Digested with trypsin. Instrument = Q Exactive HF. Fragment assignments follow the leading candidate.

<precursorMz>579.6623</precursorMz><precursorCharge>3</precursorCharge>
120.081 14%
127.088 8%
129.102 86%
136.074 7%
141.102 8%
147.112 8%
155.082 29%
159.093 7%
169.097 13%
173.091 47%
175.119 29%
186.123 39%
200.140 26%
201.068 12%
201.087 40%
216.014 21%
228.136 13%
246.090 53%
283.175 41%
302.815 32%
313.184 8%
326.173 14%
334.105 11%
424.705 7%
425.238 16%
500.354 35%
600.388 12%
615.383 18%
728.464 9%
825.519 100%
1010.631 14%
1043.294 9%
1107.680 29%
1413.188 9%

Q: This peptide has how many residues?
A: 16 residues.

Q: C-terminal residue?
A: R (arginine).

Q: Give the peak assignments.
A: 825.519 y7 | 173.091 a2 | 283.175 int. PGK | 201.087 b2 | 500.354 y4 | 1107.680 y10 | 175.119 y1 | 615.383 y5 | 425.238 int. PLDV | 326.173 int. PLD | 1010.631 y9 | 728.464 y6

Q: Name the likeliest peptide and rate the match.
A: AEMNIAPGKPLDVILR [near certain]

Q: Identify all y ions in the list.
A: y1, y4, y5, y6, y7, y9 and y10.

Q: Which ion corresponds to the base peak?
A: That peak, m/z 825.519, is y7: the last 7 residues (PLDVILR), charge 1+.

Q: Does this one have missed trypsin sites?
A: No missed cleavages.